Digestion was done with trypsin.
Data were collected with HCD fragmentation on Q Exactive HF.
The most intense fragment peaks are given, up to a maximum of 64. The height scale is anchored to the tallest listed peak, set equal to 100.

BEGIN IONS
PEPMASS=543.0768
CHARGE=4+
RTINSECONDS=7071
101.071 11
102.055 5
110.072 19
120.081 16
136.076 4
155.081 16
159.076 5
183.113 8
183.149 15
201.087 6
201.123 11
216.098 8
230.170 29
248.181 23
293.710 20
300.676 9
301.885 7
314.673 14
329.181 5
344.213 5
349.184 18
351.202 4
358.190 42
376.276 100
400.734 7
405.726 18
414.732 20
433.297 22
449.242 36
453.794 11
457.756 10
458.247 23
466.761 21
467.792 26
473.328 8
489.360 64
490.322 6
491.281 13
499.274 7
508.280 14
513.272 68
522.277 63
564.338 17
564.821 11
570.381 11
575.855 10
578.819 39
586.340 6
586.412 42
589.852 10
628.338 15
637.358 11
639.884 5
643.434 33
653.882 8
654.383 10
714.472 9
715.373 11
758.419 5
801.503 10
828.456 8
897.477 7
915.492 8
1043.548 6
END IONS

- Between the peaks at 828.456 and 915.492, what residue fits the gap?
  They sit 87.036 apart, and that matches serine (S) (residue mass 87.032).

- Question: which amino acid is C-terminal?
  K (lysine).

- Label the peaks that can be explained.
  y1 (376.276) | y2 (489.360) | y3 (586.412) | y3²⁺ (293.710) | y4 (643.434) | y5 (714.472) | y6 (801.503) | b1 (344.213) | b2 (491.281) | b3 (628.338) | b3²⁺ (314.673) | b4 (715.373) | b4²⁺ (358.190) | b5 (828.456) | b5²⁺ (414.732) | b6 (915.492) | b6²⁺ (458.247) | b7 (1043.548) | b7²⁺ (522.277) | b8²⁺ (578.819) | b4-H2O²⁺ (349.184) | b5-H2O²⁺ (405.726) | b6-H2O (897.477) | b6-H2O²⁺ (449.242) | b7-H2O²⁺ (513.272) | int GP (155.081) | int SA (159.076) | int SL-H2O (183.113) | int SL (201.123) | int SQ (216.098) | int LSQ (329.181) | imm Q (101.071) | imm H (110.072) | imm F (120.081) | whole tag (230.170)

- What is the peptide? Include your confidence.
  {"[TMT6plex]-NFHSLSQLVLSAGPLK[TMT6plex]": "firm"}

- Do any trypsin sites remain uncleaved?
  Zero missed sites.

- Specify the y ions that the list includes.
  y1, y2, y3, y4, y5 and y6.